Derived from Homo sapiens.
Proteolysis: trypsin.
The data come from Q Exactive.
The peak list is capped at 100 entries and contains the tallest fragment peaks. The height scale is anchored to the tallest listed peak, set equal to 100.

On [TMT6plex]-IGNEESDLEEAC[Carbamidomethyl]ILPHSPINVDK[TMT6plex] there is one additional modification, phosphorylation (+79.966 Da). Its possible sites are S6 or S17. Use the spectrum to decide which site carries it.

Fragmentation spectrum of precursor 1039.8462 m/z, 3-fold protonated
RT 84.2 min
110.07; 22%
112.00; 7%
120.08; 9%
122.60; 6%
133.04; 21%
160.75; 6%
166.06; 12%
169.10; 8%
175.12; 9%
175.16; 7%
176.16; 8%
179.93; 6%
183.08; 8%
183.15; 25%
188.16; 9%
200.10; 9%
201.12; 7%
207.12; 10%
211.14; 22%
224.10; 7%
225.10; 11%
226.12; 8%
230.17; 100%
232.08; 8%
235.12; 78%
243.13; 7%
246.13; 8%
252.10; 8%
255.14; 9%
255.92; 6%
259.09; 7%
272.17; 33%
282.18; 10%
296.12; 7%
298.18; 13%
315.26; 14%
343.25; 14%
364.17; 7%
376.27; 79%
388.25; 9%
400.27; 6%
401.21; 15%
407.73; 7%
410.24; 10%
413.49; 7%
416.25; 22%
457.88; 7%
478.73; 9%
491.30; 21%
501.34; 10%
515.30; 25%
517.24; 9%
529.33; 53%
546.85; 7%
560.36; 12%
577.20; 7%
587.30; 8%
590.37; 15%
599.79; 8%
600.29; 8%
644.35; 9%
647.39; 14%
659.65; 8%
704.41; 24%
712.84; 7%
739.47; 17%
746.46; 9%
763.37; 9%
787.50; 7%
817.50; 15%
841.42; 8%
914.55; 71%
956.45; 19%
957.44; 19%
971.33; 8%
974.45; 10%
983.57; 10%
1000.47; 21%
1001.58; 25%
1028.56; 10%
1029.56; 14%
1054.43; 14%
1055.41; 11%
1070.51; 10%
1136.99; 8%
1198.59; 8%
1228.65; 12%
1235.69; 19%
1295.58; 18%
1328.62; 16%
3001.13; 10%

The modification is placed on S6, which gives [TMT6plex]-IGNEES[Phospho]DLEEAC[Carbamidomethyl]ILPHSPINVDK[TMT6plex]. Ion(s) y7 at 1001.58, b7 at 1054.43 and y9 at 1235.69: match for S6, no match for S17.

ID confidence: 99%
Fragment ions: y1 = 376.27, y2 = 491.30, y3 = 590.37, y4 = 704.41, y5 = 817.50, y6 = 914.55, y7 = 1001.58, y9 = 1235.69, b1 = 343.25, b2 = 400.27, b7 = 1054.43, y7-H2O = 983.57, b6-H3PO4 = 841.42, b7-H3PO4 = 956.45, a1 = 315.26, int. SPI = 298.18, immonium H = 110.07, immonium C(cam) = 133.04, tag ion = 230.17, b7-H3PO4 isotope = 957.44